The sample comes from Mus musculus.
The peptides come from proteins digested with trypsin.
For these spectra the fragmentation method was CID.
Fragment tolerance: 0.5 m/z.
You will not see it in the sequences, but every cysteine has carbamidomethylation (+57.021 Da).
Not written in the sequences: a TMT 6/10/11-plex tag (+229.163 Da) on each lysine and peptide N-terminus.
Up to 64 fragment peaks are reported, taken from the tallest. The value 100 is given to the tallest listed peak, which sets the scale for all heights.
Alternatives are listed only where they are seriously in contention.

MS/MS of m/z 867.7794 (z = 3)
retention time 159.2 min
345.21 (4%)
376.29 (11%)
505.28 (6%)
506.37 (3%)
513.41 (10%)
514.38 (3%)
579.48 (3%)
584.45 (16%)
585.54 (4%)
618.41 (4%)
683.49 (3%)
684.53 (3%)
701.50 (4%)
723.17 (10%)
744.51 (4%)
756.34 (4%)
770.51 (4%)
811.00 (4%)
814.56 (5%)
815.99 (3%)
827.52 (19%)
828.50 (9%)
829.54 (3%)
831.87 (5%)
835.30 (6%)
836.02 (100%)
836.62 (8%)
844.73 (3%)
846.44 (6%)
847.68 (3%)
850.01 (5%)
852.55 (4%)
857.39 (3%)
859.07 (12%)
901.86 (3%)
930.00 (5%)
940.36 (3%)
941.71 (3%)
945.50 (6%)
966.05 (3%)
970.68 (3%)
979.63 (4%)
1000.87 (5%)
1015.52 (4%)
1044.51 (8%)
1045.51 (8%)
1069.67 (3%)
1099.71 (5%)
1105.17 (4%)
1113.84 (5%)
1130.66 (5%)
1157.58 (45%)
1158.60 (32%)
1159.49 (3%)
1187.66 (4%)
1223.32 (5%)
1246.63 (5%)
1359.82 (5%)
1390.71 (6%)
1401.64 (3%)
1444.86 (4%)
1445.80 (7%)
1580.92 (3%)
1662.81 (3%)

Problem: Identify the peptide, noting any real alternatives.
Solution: YYNCDVLPFMEIGSVAHK
Probability: 99%

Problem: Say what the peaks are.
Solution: 376.29 -> y1, 513.41 -> y2, 584.45 -> y3, 683.49 -> y4, 770.51 -> y5, 827.52 -> y6, 1069.67 -> y8, 1444.86 -> y11, 723.17 -> y11++, 945.50 -> b5, 1044.51 -> b6, 1157.58 -> b7, 1401.64 -> b9, 701.50 -> b9++, 514.38 -> y2 isotope, 585.54 -> y3 isotope, 828.50 -> y6 isotope, 1158.60 -> b7 isotope

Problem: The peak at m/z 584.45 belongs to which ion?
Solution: At m/z 584.45: y3, corresponding to the last 3 residues (AHK), charge 1+.

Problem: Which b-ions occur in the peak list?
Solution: b5, b6, b7 and b9.

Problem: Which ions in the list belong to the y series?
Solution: y1, y2, y3, y4, y5, y6, y8 and y11.